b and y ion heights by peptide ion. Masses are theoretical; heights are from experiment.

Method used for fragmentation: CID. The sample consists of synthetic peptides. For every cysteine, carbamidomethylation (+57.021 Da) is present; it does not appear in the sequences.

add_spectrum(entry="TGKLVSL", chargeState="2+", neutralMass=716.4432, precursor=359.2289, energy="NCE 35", Mz=[132.102,159.076,200.631,219.134,280.194,287.171,293.682,308.705,318.202,400.255,431.286,499.324,559.381,586.356,616.403], ab=[34,9,9,96,9,8,9,1,5,7,3,100,21,78,14], label=["y1+","b2+","b4++","y2+","y5++","b3+","b6++","y6++","y3+","b4+","y4+","b5+","y5+","b6+","y6+"])

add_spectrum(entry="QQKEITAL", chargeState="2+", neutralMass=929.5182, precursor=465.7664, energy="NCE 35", Mz=[132.102,203.139,257.124,304.187,364.701,400.219,417.271,546.313,627.346,674.408,728.394,799.431], ab=[6,63,11,50,6,100,13,4,17,37,20,15], label=["y1+","y2+","b2+","y3+","b6++","b7++","y4+","y5+","b5+","y6+","b6+","b7+"])

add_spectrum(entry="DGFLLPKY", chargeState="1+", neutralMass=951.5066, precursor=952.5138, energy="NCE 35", Mz=[310.176,320.124,407.229,433.208,520.313,546.292,633.397,643.345,771.440,780.465,837.487], ab=[6,11,100,15,12,10,5,4,6,2,41], label=["y2+","b3+","y3+","b4+","y4+","b5+","y5+","b6+","b7+","y6+","y7+"])